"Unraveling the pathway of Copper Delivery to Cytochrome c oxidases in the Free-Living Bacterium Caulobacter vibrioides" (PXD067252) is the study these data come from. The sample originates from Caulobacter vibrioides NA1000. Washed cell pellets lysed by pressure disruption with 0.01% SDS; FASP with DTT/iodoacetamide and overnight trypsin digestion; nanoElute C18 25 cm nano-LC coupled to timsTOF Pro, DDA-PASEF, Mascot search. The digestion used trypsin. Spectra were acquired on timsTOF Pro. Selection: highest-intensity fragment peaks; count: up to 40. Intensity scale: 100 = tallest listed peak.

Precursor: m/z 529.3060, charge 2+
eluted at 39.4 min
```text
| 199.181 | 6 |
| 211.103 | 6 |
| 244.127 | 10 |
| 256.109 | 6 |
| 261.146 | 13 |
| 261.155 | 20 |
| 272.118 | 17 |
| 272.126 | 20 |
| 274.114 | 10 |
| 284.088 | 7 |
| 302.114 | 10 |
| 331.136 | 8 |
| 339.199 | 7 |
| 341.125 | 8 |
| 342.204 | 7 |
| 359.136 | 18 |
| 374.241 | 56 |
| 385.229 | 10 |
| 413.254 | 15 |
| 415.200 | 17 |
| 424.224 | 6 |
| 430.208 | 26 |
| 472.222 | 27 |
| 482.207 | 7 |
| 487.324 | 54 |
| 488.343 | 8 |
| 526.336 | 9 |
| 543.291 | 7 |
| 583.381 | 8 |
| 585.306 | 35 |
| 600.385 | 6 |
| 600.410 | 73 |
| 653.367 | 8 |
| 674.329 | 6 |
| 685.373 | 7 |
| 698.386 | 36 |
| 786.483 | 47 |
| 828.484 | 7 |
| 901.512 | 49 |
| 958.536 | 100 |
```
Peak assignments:
ion	m/z
a3	244.127
y2	261.155
b3	272.126
int(DW)	302.114
int(GDW)	359.136
y3	374.241
y6-NH3²⁺	385.229
int(WLI)	413.254
int(DWL)	415.200
int(GDWL)	472.222
y4	487.324
int(WLIL)	526.336
y5-NH3	583.381
y5	600.410
y6	786.483
y7	901.512
y8	958.536
Assignment: VGDWLILNK
ID confidence: 99%
Other possibilities: n/a
Modifications: none; Formula: C50H80N12O13; Calculated mass: 1056.5968 Da; Share of listed intensity explained: 68%; Bond coverage: 7 of 8; Protein: tRNA modification GTPase MnmE (mnmE, B8GW34); Position in protein: 316-324; Taxon: Caulobacter vibrioides; Measured neutral mass: 1056.597 Da; Order not fixed by the main ion series: N8-K9